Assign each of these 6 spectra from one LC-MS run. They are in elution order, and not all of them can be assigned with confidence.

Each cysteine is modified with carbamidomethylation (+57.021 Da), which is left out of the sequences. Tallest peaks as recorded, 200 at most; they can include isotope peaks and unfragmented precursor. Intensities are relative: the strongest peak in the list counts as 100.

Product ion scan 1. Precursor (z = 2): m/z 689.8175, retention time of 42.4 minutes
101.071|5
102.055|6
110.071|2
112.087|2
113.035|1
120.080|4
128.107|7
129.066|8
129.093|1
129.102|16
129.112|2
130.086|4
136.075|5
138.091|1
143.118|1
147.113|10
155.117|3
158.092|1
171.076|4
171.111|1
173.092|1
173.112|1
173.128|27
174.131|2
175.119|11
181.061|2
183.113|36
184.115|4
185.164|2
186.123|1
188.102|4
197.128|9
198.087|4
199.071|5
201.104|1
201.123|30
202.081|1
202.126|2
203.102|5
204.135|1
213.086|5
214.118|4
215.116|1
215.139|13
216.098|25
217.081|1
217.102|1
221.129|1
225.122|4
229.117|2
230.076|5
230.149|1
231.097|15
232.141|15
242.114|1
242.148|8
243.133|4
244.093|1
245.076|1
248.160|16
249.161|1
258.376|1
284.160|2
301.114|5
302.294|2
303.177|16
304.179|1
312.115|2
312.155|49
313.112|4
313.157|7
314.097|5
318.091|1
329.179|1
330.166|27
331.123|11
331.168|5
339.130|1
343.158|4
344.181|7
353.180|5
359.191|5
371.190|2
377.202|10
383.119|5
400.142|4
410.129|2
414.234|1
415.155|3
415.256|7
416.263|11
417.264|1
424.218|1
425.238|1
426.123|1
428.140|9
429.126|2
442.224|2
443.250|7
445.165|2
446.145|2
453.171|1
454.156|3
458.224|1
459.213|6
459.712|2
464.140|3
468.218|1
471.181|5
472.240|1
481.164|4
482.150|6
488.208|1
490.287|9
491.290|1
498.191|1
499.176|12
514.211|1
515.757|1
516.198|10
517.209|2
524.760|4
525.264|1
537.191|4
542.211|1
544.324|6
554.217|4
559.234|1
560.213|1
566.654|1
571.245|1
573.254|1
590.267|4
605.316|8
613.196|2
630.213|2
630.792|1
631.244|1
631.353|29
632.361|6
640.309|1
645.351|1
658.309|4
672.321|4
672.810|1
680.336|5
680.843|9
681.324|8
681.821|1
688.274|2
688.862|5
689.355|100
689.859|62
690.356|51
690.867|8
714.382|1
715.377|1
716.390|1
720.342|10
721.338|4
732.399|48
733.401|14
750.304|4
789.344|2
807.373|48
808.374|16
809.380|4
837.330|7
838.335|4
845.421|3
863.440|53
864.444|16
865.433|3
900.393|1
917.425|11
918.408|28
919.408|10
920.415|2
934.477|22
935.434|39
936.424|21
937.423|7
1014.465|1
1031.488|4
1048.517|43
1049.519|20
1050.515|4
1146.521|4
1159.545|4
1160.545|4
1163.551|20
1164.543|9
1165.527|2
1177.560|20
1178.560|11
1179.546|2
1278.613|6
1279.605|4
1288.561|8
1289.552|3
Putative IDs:
  GGVEVVSCPTCGR isolated at M+1 80%
Labelled peaks: 102.055 immonium E; 112.087 immonium R-NH3; 129.112 immonium R; 158.092 y1-NH3+; 175.119 y1+; 186.123 a3+; 214.118 b3+; 215.116 y2-NH3+; 232.141 y2+; 343.158 b4+; 414.234 a5+; 424.218 b5-H2O+; 442.224 b5+; 573.254 y5-NH3+; 590.267 y5+; 750.304 y6+; 837.330 y7+; 838.335 y7+ isotope; 918.408 y8-H2O+; 919.408 y8-H2O+ isotope; 920.415 y8-H2O+ 2nd isotope; 1146.521 y10-H2O+

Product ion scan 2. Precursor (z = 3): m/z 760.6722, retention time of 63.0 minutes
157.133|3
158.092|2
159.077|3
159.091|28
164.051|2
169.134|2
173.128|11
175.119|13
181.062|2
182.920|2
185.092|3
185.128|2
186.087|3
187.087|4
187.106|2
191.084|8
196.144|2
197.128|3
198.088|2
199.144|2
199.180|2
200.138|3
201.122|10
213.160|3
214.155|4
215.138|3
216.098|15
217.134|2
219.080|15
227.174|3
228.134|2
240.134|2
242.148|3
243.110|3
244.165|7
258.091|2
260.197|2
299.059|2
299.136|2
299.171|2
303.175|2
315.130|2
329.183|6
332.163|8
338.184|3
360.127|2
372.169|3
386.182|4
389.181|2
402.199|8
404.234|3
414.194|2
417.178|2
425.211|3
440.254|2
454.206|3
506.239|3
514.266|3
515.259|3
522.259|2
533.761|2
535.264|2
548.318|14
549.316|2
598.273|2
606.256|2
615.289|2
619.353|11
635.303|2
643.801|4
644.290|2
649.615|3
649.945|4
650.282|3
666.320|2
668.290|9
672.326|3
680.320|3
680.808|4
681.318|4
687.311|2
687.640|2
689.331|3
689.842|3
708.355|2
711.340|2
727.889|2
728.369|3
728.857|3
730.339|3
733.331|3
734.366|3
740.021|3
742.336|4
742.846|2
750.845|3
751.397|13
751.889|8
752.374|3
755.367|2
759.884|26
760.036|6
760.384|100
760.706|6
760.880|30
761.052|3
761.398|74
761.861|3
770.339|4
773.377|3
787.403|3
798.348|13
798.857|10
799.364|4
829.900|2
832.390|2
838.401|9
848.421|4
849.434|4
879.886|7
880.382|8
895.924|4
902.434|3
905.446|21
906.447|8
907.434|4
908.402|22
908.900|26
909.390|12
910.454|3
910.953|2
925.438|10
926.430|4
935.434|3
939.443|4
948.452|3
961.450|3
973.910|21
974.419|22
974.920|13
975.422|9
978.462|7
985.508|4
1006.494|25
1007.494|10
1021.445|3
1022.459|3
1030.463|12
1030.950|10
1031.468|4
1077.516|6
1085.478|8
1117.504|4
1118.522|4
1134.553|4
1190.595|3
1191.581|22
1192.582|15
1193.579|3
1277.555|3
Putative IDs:
  SMIMGYGHDDRVCAYPSYR isolated at M+2 99%
Explained intensity: 21%; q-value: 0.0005
Labelled peaks: 158.092 y1-NH3+; 175.119 y1+; 191.084 a2+; 219.080 b2+; 332.163 b3+; 338.184 y2+; 425.211 y3+; 522.259 y4+; 643.801 y10++; 649.615 y16+++; 649.945 y16+++ isotope; 650.282 y16+++ 2nd isotope; 687.311 y17+++; 687.640 y17+++ isotope; 798.348 y13++; 879.886 y14++; 880.382 y14++ isotope; 908.402 y15++; 908.900 y15++ isotope; 973.910 y16++; 974.419 y16++ isotope; 974.920 y16++ 2nd isotope; 975.422 y16++ 3rd isotope; 1021.445 y17-H2O++; 1030.463 y17++

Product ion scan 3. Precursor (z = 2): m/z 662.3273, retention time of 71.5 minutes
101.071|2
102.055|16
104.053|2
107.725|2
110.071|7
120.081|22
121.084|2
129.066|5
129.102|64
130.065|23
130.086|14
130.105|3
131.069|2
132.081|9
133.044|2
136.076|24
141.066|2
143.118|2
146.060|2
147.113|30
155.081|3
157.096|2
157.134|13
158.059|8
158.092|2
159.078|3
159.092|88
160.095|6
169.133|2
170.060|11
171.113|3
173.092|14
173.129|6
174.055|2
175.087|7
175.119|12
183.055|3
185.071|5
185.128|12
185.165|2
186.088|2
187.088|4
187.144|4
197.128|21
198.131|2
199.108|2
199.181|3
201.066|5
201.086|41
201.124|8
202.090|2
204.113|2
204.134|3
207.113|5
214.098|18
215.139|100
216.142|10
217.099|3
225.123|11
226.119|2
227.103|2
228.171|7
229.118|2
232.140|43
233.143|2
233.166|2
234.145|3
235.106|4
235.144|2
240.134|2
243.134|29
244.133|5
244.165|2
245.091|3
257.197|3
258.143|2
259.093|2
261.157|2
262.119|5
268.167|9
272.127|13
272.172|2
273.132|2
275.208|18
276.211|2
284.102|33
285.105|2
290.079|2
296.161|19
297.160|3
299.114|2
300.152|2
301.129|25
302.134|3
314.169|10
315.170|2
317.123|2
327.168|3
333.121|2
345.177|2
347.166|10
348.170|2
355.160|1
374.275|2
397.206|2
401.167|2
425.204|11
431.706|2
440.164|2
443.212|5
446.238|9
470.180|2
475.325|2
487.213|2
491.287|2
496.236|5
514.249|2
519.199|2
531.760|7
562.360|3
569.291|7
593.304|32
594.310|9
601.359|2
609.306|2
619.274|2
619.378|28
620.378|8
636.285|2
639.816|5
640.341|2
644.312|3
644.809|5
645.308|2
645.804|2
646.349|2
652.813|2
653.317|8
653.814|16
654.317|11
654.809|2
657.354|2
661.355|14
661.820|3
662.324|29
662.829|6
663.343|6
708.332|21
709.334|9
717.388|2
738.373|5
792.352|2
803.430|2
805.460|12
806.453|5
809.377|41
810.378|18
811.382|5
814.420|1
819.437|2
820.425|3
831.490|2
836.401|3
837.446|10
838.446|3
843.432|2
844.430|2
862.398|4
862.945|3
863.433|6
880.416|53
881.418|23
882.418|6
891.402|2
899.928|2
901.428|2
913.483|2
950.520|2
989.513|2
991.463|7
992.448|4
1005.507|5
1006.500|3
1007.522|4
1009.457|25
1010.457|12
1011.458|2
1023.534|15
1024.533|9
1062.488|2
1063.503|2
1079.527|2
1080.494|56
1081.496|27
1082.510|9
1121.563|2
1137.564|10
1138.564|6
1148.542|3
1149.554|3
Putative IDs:
  WNWW[Dioxidation]GSTVKK 90%
Precursor error: -0.5 ppm; Explained intensity: 28%; Organism: Homo sapiens
Labelled peaks: 129.102 y1-H2O+; 130.086 y1-NH3+; 130.105 y1-H2O+ isotope; 147.113 y1+; 159.092 immonium W; 160.095 immonium W isotope; 257.197 y2-H2O+; 275.208 y2+; 276.211 y2+ isotope; 284.102 b2-NH3+; 285.105 b2-NH3+ isotope; 301.129 b2+; 302.134 b2+ isotope; 345.177 internal-GSTV; 374.275 y3+; 470.180 b3-NH3+; 475.325 y4+; 487.213 b3+; 519.199 internal-NWW[Dioxidation]; 562.360 y5+; 569.291 y9++; 619.378 y6+; 620.378 y6+ isotope; 653.317 p-H2O++; 653.814 p-NH3++; 654.317 p-NH3++ isotope; 662.324 p++; 662.829 p++ isotope; 819.437 y7-H2O+; 820.425 y7-NH3+; 837.446 y7+; 838.446 y7+ isotope; 1005.507 y8-H2O+; 1023.534 y8+; 1024.533 y8+ isotope; 1137.564 y9+; 1138.564 y9+ isotope

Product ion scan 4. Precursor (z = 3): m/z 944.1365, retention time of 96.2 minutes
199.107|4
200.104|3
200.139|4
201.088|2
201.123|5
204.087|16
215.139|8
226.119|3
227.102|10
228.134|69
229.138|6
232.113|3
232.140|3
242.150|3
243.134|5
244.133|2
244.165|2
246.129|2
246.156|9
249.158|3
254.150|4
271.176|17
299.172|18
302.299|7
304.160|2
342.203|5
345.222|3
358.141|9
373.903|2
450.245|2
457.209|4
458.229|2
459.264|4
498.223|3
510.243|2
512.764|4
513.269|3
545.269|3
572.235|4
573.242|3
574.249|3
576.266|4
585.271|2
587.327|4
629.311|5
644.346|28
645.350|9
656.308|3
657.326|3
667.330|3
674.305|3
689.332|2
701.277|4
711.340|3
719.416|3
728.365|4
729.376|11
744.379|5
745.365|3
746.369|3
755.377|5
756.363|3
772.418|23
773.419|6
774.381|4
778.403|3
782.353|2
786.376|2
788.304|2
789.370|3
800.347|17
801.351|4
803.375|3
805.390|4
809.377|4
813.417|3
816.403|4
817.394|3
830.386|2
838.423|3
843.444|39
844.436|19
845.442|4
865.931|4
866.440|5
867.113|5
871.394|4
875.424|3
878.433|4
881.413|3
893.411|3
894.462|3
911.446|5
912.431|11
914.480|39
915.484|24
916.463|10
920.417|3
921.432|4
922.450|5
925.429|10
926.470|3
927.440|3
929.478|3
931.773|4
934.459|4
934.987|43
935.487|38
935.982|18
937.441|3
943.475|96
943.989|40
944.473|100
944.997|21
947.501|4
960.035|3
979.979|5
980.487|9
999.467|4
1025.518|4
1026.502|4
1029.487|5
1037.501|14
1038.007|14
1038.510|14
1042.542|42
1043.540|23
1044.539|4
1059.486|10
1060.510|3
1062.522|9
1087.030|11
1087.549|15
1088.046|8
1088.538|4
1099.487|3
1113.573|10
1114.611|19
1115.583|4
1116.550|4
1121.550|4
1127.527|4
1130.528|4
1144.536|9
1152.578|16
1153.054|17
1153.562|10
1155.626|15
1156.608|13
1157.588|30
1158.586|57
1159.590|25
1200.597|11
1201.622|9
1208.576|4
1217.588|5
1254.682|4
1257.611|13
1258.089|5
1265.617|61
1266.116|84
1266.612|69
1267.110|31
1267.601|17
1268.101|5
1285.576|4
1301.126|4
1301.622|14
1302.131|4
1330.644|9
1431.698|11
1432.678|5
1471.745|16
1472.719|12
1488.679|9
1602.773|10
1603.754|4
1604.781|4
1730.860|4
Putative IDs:
  AGVAPEMVDEVKMGCVIQAAQGQNVAR isolated at M+2 99%
Explained intensity: 43%; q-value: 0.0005
Labelled peaks: 199.107 internal-PE-CO; 200.104 internal-QA; 200.139 a3+; 227.102 internal-PE; 228.134 b3+; 229.138 b3+ isotope; 242.150 internal-IQ; 246.156 y2+; 271.176 a4+; 299.172 b4+; 345.222 y3+; 358.141 internal-PEM; 457.209 internal-PEMV; 459.264 y4+; 572.235 internal-PEMVD; 573.242 internal-PEMVD isotope; 574.249 internal-PEMVD 2nd isotope; 587.327 y5+; 644.346 y6+; 645.350 y6+ isotope; 656.308 b7+; 701.277 internal-PEMVDE; 755.377 b8+; 772.418 y7+; 773.419 y7+ isotope; 843.444 y8+; 865.931 y16++; 866.440 y16++ isotope; 914.480 y9+; 915.484 y9+ isotope; 1025.518 y10-NH3+; 1037.501 y19++; 1038.007 y19++ isotope; 1038.510 y19++ 2nd isotope; 1042.542 y10+; 1043.540 y10+ isotope; 1044.539 y10+ 2nd isotope; 1087.030 y20++; 1121.550 b22++; 1152.578 y21++; 1155.626 y11+; 1254.682 y12+; 1265.617 y23++; 1266.116 y23++ isotope; 1266.612 y23++ 2nd isotope; 1267.110 y23++ 3rd isotope; 1301.126 y24++; 1301.622 y24++ isotope; 1302.131 y24++ 2nd isotope; 1471.745 y14+; 1602.773 y15+; 1730.860 y16+

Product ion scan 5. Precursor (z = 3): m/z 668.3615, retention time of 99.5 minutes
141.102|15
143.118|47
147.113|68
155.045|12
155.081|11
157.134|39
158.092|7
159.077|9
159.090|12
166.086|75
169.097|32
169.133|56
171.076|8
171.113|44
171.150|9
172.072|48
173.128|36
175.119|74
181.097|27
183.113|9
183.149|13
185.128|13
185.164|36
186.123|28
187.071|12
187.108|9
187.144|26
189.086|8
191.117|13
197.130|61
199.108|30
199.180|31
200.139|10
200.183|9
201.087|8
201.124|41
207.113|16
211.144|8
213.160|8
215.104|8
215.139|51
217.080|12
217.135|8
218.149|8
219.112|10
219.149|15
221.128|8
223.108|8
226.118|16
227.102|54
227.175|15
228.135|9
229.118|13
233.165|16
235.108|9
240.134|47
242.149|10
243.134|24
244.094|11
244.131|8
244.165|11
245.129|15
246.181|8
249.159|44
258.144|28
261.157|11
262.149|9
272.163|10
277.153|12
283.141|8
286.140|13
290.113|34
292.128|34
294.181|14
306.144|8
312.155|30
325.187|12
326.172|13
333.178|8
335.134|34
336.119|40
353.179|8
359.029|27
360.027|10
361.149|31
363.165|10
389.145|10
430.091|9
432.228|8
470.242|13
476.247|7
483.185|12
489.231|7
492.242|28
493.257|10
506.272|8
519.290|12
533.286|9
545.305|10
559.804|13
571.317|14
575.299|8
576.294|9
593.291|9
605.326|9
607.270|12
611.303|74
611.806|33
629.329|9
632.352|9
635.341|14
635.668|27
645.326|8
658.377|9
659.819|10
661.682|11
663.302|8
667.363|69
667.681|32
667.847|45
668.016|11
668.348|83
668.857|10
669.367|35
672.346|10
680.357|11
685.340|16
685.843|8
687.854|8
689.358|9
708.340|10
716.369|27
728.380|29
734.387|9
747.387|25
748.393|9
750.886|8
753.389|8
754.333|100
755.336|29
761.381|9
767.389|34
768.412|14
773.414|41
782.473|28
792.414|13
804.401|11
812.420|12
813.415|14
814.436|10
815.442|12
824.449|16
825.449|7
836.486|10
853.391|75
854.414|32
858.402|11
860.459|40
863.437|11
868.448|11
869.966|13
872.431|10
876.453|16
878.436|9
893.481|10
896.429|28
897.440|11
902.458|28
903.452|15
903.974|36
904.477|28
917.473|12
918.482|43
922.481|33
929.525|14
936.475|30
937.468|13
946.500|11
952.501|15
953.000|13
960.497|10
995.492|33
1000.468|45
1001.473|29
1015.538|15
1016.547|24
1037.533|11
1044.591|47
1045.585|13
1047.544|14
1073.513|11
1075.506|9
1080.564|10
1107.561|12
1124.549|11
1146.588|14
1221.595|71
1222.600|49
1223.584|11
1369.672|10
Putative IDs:
  KEEILDKEIEDLIQER isolated at M+3 70%
Labelled peaks: 158.092 y1-NH3+; 175.119 y1+; 240.134 b2-H2O+; 258.144 b2+; 493.257 b8++; 545.305 y4+; 605.326 b10-H2O++; 661.682 p-NH3+++; 728.380 b6+; 773.414 y6+; 863.437 y14-NH3++; 902.458 y7+; 936.475 y15++; 1015.538 y8+; 1016.547 y8+ isotope

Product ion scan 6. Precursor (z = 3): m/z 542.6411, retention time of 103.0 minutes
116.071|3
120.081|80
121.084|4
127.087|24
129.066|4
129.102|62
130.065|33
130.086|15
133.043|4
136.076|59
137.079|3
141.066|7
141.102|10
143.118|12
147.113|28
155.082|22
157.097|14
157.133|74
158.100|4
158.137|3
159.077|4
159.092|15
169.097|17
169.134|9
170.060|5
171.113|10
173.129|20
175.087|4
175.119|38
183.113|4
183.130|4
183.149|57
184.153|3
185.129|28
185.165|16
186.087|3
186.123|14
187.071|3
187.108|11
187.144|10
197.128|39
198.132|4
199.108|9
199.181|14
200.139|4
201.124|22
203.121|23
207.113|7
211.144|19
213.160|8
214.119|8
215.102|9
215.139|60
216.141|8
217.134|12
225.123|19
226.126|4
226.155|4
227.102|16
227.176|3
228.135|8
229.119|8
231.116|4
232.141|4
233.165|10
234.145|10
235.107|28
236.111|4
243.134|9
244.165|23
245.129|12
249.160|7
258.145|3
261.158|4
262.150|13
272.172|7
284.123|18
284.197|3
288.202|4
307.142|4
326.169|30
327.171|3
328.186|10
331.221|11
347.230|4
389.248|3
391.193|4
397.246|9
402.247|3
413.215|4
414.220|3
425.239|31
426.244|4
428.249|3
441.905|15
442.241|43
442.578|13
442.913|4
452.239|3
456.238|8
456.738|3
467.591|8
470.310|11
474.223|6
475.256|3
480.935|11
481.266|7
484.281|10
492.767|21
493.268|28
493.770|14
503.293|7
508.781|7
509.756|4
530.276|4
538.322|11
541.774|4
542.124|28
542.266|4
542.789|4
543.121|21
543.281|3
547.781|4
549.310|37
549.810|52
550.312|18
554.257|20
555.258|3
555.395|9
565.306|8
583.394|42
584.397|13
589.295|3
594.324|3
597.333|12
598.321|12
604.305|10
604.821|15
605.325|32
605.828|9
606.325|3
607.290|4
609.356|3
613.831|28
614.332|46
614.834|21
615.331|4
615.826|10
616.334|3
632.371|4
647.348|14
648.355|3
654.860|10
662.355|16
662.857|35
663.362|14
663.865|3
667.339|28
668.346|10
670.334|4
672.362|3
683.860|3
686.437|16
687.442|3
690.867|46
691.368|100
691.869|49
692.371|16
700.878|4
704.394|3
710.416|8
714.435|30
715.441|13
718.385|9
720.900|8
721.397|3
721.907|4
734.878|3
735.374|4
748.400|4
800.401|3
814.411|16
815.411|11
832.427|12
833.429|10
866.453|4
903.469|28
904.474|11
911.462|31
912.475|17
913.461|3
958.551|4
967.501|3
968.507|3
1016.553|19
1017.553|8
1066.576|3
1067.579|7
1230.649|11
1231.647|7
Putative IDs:
  RITVIMPFLYESR isolated at M+1 90%
Explained intensity: 19%; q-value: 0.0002
Labelled peaks: 120.081 immonium F; 121.084 immonium F isotope; 127.087 b2-NH3++; 136.076 immonium Y; 137.079 immonium Y isotope; 175.119 y1+; 186.123 b3++; 245.129 y2-NH3+; 262.150 y2+; 391.193 y3+; 397.246 b7-H2O++; 456.238 y7++; 456.738 y7++ isotope; 470.310 b4+; 554.257 y4+; 555.258 y4+ isotope; 555.395 a5+; 583.394 b5+; 584.397 b5+ isotope; 667.339 y5+; 668.346 y5+ isotope; 686.437 a6+; 687.442 a6+ isotope; 714.435 b6+; 715.441 b6+ isotope; 814.411 y6+; 815.411 y6+ isotope; 911.462 y7+; 958.551 b8+

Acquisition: For digestion, trypsin was used.